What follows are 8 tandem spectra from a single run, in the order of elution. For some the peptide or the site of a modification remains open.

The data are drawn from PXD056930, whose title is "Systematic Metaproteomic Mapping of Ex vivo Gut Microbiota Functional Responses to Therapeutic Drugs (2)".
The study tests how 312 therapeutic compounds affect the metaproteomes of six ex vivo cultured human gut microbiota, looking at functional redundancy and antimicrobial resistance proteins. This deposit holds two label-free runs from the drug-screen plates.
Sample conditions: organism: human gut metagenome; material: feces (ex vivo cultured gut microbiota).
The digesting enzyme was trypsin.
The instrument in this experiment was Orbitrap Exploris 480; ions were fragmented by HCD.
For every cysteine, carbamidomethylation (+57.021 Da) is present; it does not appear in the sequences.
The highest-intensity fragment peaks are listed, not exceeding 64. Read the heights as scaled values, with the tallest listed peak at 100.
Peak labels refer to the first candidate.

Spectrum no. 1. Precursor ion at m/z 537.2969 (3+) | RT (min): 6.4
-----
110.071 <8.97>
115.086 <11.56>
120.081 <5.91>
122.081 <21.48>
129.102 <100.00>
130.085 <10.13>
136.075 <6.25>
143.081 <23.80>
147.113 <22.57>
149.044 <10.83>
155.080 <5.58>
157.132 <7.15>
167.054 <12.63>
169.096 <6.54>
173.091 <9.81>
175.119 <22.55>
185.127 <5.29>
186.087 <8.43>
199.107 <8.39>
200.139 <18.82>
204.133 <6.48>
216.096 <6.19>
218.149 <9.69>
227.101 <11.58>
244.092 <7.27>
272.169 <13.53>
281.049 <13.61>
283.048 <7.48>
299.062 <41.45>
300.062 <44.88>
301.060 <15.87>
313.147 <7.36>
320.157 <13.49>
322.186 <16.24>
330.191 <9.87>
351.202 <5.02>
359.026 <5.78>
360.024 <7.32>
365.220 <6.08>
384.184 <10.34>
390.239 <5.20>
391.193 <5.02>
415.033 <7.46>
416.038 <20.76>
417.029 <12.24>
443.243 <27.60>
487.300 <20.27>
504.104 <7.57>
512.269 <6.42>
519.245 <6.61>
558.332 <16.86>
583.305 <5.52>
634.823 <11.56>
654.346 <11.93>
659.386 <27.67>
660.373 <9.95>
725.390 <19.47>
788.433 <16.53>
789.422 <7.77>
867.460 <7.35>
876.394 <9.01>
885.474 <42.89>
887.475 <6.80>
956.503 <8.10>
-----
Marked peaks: 115.086 = a2; 143.081 = b2; 175.119 = y1; 272.169 = y2; 313.147 = int PSQ; 330.191 = y6++; 384.184 = int PSQA; 443.243 = y8++; 487.300 = y4; 558.332 = y5; 634.823 = y12++; 654.346 = b7; 659.386 = y6; 725.390 = b8; 788.433 = y7; 867.460 = y8-H2O; 885.474 = y8; 956.503 = y9
Suggested sequence: AAAKPSQAPETASKPR (0.90)
Cleavages seen: 10 of 15

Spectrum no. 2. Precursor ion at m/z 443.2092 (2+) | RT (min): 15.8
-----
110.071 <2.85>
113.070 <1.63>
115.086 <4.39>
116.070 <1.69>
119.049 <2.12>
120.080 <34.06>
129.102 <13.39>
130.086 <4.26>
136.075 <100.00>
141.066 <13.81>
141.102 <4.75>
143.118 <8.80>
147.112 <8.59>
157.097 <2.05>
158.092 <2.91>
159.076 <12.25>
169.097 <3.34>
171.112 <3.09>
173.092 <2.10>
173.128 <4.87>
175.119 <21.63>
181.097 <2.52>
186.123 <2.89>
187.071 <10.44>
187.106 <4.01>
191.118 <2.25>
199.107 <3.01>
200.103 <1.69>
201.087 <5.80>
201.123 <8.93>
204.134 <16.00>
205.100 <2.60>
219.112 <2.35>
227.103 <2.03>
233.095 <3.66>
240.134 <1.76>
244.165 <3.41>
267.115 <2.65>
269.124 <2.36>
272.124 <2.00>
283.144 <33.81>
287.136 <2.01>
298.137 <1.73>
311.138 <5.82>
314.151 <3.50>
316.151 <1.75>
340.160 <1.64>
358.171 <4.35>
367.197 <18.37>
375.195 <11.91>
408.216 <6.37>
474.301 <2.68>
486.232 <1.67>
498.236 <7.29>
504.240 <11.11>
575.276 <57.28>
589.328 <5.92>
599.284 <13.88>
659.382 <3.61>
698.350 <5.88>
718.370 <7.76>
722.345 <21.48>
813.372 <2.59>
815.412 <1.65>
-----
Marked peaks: 120.080 = F immonium; 136.075 = Y immonium; 158.092 = y1-NH3; 173.092 = int AE-CO; 175.119 = y1; 191.118 = int FA-CO; 201.087 = int AE; 219.112 = int FA; 272.124 = int AEA; 283.144 = a2; 287.136 = y2-NH3; 311.138 = b2; 358.171 = y3-NH3; 375.195 = y3; 486.232 = y4-H2O; 504.240 = y4; 575.276 = y5; 722.345 = y6
Suggested sequence: YFAEAER (0.90)
Cleavages seen: 5 of 6

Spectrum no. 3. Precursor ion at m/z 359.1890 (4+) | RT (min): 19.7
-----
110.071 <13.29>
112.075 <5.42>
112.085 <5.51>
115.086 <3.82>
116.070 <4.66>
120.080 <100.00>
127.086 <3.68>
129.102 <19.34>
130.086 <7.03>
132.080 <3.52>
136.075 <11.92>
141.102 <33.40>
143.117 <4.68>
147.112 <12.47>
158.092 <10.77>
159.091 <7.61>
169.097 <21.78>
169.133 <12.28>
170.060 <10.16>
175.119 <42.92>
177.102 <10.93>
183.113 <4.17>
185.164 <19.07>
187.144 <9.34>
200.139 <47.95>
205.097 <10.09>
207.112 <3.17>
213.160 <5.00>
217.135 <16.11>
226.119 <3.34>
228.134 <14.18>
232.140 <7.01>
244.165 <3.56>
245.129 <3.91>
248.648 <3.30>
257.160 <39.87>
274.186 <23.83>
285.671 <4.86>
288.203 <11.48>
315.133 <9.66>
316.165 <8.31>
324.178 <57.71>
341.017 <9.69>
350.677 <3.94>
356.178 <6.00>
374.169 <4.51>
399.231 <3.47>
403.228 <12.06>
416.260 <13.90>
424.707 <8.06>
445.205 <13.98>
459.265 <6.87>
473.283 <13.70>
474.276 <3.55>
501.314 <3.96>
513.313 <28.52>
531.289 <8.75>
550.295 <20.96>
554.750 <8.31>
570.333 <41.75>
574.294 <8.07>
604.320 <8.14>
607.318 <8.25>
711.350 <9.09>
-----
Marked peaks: 110.071 = H immonium; 158.092 = y1-NH3; 175.119 = y1; 185.164 = a2; 213.160 = b2; 232.140 = y2; 356.178 = y7++; 424.707 = y8++; 459.265 = y5; 554.750 = y10++; 574.294 = y6; 711.350 = y7
Suggested sequence: IVIMEHHDGGIGR (0.99)
Cleavages seen: 8 of 12

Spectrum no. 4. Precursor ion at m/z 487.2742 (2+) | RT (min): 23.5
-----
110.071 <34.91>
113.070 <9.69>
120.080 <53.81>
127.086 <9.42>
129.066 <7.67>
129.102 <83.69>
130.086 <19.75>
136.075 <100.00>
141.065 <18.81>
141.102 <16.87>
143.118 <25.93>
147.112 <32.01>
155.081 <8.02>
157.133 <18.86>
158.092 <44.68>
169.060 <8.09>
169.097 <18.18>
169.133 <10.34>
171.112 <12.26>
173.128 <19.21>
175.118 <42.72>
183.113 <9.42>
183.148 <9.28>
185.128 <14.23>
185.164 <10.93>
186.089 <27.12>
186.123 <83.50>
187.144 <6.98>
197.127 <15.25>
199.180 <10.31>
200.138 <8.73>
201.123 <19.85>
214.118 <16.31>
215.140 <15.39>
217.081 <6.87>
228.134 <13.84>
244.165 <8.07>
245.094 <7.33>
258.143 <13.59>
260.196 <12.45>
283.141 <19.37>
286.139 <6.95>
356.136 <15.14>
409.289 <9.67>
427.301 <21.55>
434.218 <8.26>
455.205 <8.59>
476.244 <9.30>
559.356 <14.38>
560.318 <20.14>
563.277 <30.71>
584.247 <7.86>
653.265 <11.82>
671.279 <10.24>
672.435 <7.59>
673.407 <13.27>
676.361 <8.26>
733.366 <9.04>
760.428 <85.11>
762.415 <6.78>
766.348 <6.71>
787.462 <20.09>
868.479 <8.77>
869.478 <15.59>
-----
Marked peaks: none made
Suggested sequence: unknown
A peptide near this m/z would explain some peaks: MSHVESLLSSNQK (3+), giving 147.112 = y1; 356.136 = b3; 455.205 = b4; 476.244 = y4; 563.277 = y5; 584.247 = b5; 671.279 = b6; 676.361 = y6

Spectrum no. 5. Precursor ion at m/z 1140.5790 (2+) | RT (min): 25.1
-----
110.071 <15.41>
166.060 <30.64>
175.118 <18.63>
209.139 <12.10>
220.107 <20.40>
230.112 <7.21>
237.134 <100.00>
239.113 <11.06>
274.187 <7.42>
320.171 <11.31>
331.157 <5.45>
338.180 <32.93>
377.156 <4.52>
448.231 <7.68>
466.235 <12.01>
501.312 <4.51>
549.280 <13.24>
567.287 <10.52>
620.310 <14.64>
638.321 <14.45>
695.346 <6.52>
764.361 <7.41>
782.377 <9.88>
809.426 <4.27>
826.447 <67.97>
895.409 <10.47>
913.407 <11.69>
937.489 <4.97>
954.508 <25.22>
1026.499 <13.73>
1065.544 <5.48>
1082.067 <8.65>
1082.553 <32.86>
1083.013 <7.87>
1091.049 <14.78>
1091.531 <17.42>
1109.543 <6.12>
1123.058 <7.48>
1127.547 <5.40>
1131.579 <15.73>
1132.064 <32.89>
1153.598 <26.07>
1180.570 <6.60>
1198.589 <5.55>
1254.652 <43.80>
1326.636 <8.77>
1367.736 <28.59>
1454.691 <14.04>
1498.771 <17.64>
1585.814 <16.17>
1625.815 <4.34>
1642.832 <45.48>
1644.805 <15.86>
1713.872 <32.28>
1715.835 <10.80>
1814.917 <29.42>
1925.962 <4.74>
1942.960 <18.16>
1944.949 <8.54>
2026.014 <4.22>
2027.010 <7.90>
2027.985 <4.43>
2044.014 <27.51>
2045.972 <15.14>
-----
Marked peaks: 110.071 = H immonium; 175.118 = y1; 209.139 = a2; 230.112 = int TQ; 237.134 = b2; 239.113 = int HT; 274.187 = y2; 320.171 = b3-H2O; 331.157 = int TQT; 338.180 = b3; 448.231 = b4-H2O; 466.235 = b4; 501.312 = y4; 549.280 = b5-H2O; 567.287 = b5; 620.310 = b6-H2O; 638.321 = b6; 695.346 = b7; 764.361 = b8-H2O; 782.377 = b8; 809.426 = y7-NH3; 826.447 = y7; 895.409 = b9-H2O; 913.407 = b9; 937.489 = y8-NH3; 954.508 = y8; 1026.499 = b10; 1065.544 = y9-NH3; 1082.553 = y9; 1091.049 = y20++; 1109.543 = b11-H2O; 1127.547 = b11; 1131.579 = p-H2O++; 1132.064 = p-NH3++; 1153.598 = y10; 1180.570 = b12-H2O; 1198.589 = b12; 1254.652 = y11; 1326.636 = b13; 1367.736 = y12; 1454.691 = b14; 1498.771 = y13; 1585.814 = y14; 1625.815 = y15-NH3; 1642.832 = y15; 1713.872 = y16; 1814.917 = y17; 1925.962 = y18-NH3; 1942.960 = y18; 2026.014 = y19-H2O; 2027.010 = y19-NH3; 2044.014 = y19
Suggested sequence: VHTQTAGSMLTAQQPNNNIVR (0.99)
Cleavages seen: 17 of 20

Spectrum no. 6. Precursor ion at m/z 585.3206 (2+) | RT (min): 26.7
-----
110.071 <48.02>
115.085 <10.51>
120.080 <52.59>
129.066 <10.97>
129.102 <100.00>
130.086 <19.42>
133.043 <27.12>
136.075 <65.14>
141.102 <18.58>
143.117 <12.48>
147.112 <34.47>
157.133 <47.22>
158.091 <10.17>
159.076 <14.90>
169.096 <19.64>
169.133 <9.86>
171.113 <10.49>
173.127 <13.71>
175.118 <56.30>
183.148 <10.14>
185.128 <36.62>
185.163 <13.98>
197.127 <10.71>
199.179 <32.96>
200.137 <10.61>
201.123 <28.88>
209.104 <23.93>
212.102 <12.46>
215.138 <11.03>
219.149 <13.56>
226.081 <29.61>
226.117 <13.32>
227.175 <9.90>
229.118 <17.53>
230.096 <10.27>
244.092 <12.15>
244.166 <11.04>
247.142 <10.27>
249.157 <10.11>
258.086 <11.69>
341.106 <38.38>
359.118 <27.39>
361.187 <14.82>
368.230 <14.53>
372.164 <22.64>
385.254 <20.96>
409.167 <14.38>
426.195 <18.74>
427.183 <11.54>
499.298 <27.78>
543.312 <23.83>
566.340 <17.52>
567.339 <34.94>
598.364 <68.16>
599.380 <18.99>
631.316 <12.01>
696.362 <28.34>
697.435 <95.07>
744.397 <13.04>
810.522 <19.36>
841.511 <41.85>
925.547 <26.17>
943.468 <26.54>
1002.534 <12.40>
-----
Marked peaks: 158.091 = y1-NH3; 175.118 = y1; 226.081 = b2-H2O; 244.092 = b2; 341.106 = b3-H2O; 359.118 = b3; 368.230 = y3-NH3; 385.254 = y3; 499.298 = y4; 598.364 = y5; 697.435 = y6; 810.522 = y7; 925.547 = y8
Suggested sequence: ENDIVVNPIR isolated at M+1 (0.90)
Cleavages seen: 7 of 9

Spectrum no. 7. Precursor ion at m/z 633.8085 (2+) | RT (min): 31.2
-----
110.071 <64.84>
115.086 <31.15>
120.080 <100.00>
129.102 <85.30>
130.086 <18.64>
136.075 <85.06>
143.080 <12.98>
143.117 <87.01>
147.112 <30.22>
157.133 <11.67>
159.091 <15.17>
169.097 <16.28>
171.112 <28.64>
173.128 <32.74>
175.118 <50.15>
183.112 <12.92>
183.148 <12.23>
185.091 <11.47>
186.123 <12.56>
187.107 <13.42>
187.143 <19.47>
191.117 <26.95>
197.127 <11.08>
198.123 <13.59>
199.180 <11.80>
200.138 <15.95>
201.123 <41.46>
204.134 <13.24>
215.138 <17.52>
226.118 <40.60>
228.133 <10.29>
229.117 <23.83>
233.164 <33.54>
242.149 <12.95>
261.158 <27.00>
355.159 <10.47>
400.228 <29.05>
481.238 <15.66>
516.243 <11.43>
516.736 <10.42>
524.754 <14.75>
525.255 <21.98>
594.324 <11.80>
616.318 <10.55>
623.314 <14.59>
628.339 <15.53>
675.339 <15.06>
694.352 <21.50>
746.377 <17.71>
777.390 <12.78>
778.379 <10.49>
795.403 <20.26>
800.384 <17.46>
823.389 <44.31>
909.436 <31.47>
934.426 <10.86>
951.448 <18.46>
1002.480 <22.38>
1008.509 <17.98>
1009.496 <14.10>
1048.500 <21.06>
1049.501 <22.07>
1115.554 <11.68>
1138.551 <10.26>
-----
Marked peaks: 120.080 = F immonium; 175.118 = y1; 191.117 = a2; 355.159 = int PQE; 516.243 = y9-NH3++; 524.754 = y9++; 623.314 = y5; 694.352 = y6; 823.389 = y7; 934.426 = y8-NH3; 951.448 = y8; 1048.500 = y9; 1049.501 = y9 isotope
Suggested sequence: AFPQEAAEFTR (0.95)
Cleavages seen: 6 of 10

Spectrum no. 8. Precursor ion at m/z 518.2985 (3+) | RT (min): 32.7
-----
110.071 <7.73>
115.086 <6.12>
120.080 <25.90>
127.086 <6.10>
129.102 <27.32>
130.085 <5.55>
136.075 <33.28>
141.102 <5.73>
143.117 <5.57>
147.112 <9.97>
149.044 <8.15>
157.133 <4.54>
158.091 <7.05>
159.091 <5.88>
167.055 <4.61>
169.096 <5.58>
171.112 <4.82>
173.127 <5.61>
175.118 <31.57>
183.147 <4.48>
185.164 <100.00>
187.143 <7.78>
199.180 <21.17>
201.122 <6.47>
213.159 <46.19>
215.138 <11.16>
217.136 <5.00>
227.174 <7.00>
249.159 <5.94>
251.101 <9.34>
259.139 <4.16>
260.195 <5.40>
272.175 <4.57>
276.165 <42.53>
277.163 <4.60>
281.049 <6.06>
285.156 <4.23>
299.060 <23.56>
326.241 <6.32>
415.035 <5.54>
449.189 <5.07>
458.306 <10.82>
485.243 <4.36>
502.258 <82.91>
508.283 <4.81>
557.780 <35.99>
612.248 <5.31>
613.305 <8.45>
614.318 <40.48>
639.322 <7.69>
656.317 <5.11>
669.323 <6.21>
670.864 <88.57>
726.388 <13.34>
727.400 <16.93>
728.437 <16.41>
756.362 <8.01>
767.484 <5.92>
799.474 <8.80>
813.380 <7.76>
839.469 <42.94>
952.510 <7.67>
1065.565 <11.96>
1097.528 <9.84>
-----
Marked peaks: 143.117 = int IG-CO; 158.091 = y1-NH3; 171.112 = int IG; 175.118 = y1; 185.164 = a2; 199.180 = int IL-CO; 213.159 = b2; 227.174 = int IL; 259.139 = y2-NH3; 276.165 = y2; 285.156 = int IGN; 326.241 = b3; 502.258 = y4; 557.780 = y10++; 614.318 = y11++; 670.864 = y12++; 727.400 = y13++; 756.362 = y6-NH3; 813.380 = y7-NH3; 1097.528 = y10-NH3
Suggested sequence: VILIGNLGRDPETR (0.99)
Cleavages seen: 7 of 13